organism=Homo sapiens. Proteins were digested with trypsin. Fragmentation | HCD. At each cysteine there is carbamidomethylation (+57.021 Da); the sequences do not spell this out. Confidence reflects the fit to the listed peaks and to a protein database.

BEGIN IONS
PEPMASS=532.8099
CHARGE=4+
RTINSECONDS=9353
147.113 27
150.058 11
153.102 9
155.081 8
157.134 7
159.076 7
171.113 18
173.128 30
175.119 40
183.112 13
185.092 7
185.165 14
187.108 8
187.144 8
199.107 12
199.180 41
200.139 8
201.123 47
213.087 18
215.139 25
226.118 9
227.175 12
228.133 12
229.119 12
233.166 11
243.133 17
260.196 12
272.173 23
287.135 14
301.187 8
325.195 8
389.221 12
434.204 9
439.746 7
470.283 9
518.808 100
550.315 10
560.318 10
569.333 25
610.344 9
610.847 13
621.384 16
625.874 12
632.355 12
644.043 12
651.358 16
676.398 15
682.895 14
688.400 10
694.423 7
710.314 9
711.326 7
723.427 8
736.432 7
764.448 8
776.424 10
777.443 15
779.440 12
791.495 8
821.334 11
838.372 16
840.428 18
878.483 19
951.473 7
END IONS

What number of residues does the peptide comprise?
The peptide has 19 residues.

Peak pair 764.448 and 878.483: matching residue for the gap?
It works out to 114.035, which fits asparagine (N) (residue mass 114.043).

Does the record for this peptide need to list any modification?
Negative.

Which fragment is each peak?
[(171.113, "a2"), (175.119, "y1"), (199.107, "b2"), (439.746, "b8++"), (470.283, "y8++"), (518.808, "y9++"), (569.333, "y10++"), (621.384, "y5-NH3"), (625.874, "y11++"), (644.043, "y17+++"), (651.358, "b6"), (676.398, "y18+++"), (682.895, "y12++"), (764.448, "b7"), (791.495, "y7-NH3"), (878.483, "b8")]

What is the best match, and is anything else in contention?
TPARPQLNLTPMGLPRPIR
Match confidence: near certain

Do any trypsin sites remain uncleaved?
No, none.

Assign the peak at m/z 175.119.
mz=175.119; ion=y1; description=the last residue (R), charge 1+